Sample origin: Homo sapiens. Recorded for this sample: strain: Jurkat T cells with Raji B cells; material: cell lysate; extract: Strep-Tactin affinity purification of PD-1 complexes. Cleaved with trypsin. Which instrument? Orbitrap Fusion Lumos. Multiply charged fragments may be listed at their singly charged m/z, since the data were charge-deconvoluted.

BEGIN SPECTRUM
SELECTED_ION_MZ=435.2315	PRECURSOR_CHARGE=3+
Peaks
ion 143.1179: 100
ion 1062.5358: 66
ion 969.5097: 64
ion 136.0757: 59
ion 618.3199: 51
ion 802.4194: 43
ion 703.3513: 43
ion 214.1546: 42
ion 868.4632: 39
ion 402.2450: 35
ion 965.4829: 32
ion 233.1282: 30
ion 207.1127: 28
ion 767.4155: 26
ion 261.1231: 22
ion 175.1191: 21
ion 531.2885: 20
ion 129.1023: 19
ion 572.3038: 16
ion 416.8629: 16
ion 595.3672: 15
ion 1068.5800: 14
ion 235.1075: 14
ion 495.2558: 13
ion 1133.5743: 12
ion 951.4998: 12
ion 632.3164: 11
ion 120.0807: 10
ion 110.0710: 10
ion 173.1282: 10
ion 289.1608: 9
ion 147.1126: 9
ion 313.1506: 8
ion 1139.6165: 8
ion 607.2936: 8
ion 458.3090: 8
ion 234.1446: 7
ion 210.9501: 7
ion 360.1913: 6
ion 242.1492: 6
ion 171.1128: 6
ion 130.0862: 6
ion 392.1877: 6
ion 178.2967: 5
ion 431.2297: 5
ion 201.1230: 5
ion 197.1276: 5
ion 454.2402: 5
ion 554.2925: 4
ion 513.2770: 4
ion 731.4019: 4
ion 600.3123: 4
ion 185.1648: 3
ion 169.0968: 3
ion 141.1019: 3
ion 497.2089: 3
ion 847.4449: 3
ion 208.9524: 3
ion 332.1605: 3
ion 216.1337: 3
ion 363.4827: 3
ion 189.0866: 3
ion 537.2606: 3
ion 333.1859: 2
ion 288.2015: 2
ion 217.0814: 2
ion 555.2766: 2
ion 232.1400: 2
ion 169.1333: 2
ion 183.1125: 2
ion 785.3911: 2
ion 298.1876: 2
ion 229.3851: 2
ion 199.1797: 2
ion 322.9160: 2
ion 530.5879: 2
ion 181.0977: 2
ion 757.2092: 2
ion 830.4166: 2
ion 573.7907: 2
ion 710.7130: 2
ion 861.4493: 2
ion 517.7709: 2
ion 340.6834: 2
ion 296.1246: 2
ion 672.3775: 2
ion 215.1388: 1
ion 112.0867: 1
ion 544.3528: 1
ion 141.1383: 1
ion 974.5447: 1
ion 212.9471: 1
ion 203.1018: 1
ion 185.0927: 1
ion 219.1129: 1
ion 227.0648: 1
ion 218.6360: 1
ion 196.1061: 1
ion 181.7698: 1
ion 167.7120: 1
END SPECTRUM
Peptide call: (+57.02)-IAPYVAHNFSK (leaning, 80%)
Fragment annotation:
ion	m/z
y1	147.1126
y2	234.1446
y4	495.2558
y5	632.3164
y6	703.3513
y7	802.4194
y8	965.4829
y9	1062.5358
y10	1133.5743
b1	171.1128
b2	242.1492
b6	672.3775
y1-H2O	129.1023
y1-NH3	130.0862
y2-H2O	216.1337
y7-NH3	785.3911
a1	143.1179
a2	214.1546
int. AP-CO	141.1019
int. AP	169.0968
int. FS-CO	207.1127
int. PY-CO	233.1282
int. FS	235.1075
int. PY	261.1231
int. APY	332.1605
int. PYV	360.1913
int. APYV	431.2297
imm(H)	110.0710
imm(F)	120.0807
imm(Y)	136.0757